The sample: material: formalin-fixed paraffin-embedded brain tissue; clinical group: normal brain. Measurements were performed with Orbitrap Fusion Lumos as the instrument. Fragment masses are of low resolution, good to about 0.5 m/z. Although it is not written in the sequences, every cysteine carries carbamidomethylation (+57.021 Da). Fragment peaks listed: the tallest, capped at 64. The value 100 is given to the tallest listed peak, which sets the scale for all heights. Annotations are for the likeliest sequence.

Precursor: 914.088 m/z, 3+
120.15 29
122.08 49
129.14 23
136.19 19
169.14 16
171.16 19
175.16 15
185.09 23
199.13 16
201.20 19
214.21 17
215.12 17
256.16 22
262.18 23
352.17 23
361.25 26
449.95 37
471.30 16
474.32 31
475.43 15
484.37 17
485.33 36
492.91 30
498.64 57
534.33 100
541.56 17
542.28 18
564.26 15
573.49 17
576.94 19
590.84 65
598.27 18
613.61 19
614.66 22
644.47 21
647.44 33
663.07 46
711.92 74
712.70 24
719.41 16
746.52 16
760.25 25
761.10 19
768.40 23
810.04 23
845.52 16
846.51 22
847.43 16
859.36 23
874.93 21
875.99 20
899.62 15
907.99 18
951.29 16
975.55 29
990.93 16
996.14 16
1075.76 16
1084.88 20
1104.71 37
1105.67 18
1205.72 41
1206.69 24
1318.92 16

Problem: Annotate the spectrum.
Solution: 262.18 = y2 +DK | 361.25 = y3 +V | 474.32 = y4 +L | 573.49 = y5 +V | 644.47 = y6 +A | 846.51 = y8 +SD | 975.55 = y9 +E | 1104.71 = y10 +E | 1205.72 = y11 +T | 214.21 = b2 +RG | 760.25 = b6 | 859.36 = b7 +V | 498.64 = b8++ +H | 534.33 = b9++ +A | 590.84 = b10++ +L | 647.44 = b11++ +L | 711.92 = b12++ +E | 768.40 = b13++ +I | 449.95 = b8-H3PO4++ | 485.33 = b9-H3PO4++ | 598.27 = b11-H3PO4++ | 663.07 = b12-H3PO4++ | 719.41 = b13-H3PO4++ | 810.04 = b14-H2O++ | 129.14 = a1 or y1-H2O | 1084.88 = b19++ or b20-H3PO4++ | 1105.67 = y10 isotope | 1206.69 = y11 isotope

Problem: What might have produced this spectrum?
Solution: RGS[+79.9663]S[+79.9663]PDVHALLEITEESDAVLVDK
ID confidence: very high

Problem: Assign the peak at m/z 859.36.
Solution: m/z: 859.36 | Ion: b7 | Description: the first 7 residues (RGSSPDV), charge 1+